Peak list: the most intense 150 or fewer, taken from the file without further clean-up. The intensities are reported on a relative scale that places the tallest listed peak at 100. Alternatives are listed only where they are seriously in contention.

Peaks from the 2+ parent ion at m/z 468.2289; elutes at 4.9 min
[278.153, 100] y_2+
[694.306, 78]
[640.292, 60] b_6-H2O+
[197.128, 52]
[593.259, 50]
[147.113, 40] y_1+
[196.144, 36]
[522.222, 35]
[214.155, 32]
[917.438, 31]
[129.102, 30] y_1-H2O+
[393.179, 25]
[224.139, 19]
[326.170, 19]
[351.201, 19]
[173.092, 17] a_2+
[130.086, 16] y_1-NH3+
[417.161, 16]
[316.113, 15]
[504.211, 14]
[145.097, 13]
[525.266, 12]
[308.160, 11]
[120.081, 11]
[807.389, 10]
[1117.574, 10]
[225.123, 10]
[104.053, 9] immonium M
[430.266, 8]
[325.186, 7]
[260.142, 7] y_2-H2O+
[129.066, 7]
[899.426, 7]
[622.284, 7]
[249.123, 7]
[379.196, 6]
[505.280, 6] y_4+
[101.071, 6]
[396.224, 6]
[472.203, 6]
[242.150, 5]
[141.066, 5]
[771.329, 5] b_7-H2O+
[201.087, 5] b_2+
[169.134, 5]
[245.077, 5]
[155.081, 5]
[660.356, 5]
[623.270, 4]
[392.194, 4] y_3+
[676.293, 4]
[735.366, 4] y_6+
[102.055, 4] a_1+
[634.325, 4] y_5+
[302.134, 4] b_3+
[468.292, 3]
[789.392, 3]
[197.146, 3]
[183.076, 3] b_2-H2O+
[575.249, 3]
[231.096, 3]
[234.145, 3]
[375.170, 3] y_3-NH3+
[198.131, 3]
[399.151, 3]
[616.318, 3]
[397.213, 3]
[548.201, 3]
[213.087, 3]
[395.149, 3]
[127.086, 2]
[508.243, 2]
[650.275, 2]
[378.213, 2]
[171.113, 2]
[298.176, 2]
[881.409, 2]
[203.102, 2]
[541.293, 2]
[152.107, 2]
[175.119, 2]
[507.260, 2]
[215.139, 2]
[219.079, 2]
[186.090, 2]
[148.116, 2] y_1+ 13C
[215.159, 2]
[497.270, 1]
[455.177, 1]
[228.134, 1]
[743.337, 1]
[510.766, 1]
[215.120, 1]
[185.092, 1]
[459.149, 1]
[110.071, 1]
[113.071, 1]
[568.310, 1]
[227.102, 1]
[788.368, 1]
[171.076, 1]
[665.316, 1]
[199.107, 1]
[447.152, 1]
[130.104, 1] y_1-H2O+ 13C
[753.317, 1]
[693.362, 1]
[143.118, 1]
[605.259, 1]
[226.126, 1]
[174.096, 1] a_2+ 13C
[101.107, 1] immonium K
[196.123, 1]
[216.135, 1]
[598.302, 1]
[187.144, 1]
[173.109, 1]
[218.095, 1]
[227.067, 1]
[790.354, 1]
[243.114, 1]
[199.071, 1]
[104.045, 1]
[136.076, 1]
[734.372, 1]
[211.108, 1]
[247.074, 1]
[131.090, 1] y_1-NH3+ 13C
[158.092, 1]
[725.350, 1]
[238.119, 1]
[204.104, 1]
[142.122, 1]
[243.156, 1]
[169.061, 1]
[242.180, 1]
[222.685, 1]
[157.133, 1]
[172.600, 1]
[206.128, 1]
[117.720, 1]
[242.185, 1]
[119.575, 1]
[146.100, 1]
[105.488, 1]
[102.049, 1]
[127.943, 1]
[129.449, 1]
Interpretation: EATEINMK, 90%
Mods: none; Formula: C38H66N10O15S; Monoisotopic mass: 934.4430 Da; Precursor error: +0.3 ppm; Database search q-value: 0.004; Residues whose order the peaks leave open: E1-A2

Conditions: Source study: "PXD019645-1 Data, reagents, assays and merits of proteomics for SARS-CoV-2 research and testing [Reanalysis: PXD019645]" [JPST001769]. Digestion was done with trypsin. Measurements were performed with Orbitrap Fusion Lumos as the instrument.